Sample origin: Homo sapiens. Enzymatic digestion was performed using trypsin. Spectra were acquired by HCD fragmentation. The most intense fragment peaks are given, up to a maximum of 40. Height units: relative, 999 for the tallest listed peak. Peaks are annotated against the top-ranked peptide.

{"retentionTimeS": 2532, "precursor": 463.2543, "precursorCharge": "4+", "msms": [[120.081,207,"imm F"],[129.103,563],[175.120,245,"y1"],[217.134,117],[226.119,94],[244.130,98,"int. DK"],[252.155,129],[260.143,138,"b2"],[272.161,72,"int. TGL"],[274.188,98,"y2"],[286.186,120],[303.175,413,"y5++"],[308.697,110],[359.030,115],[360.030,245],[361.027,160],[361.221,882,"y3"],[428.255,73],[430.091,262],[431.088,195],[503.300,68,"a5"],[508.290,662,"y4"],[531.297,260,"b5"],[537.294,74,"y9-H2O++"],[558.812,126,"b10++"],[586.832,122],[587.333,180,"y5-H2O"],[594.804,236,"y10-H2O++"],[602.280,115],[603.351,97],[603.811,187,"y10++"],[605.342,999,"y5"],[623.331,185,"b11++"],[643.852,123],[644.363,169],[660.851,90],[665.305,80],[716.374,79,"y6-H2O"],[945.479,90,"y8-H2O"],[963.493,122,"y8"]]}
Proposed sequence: MKTGLIDKTQEPFSVR (confidence 99%)
PTMs: none
Molecular formula: C81H136N22O25S
Calculated mass: 1848.9768 Da
Matched intensity: 65%
Protein match: mRNA-capping enzyme (RNGTT, O60942)
Species: Homo sapiens
Neutral mass: 1848.988 Da
Residues the ladder does not order: M1-K2, T3-L5, D7-K8, T9-Q10